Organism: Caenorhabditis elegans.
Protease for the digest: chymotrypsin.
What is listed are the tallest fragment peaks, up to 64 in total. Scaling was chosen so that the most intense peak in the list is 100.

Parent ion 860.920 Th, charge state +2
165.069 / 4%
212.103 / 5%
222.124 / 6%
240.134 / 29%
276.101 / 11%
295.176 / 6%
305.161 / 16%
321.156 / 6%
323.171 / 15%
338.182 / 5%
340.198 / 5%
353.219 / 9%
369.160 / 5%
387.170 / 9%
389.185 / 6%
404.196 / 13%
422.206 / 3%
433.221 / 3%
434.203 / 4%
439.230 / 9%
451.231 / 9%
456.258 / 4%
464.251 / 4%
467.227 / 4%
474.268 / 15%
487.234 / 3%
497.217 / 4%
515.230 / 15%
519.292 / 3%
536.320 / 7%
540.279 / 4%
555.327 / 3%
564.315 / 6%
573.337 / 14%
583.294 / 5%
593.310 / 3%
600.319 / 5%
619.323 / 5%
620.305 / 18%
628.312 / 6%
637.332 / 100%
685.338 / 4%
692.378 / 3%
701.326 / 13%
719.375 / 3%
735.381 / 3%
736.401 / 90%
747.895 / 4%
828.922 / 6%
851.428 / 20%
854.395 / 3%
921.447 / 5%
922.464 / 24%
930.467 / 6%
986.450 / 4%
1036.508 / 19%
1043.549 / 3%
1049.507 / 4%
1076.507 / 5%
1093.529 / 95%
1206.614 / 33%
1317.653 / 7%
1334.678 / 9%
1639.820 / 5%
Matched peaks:
- 637.332: y5
- 1093.529: y10
- 736.401: y6
- 1206.614: y11
- 240.134: b2
- 922.464: y8
- 851.428: y7
- 1036.508: y9
- 620.305: y5-NH3
- 515.230: b4
- 323.171: b3-CH4SO
- 404.196: int. KM[Oxidation]Q
- 276.101: int. M[Oxidation]Q
- 451.231: b4-CH4SO
- 1334.678: y12
- 387.170: b3
- 439.230: y3
- 1317.653: y12-NH3
- 389.185: int. M[Oxidation]QL
- 222.124: b2-H2O
- 564.315: b5-CH4SO
- 628.312: b5
- 828.922: precursor-CH4SO²⁺
- 321.156: y2-NH3
- 369.160: b3-H2O
- 619.323: y5-H2O
- 600.319: a5
- 921.447: b9-CH4SO
- 1076.507: y10-NH3
- 338.182: y2
- 685.338: b6
- 540.279: y4
- 497.217: b4-H2O
- 456.258: int. PTTR
- 719.375: y6-NH3
- 422.206: y3-NH3
- 487.234: a4
- 735.381: b7-CH4SO
Likeliest peptide: [Gln->pyro-Glu]-QKM[Oxidation]QLGNADVPTTRY
Match probability: 99%
Elemental formula: C73H117N21O25S
Calculated mass: 1719.8250 Da
Share of listed intensity explained: 80%
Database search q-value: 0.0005
Protein match: Complex I-B14.7 (nduf-11, Q17512)
Location: 313-327
Precursor neutral mass: 1719.825 Da
Order taken from the database: Q1-K2, R14-Y15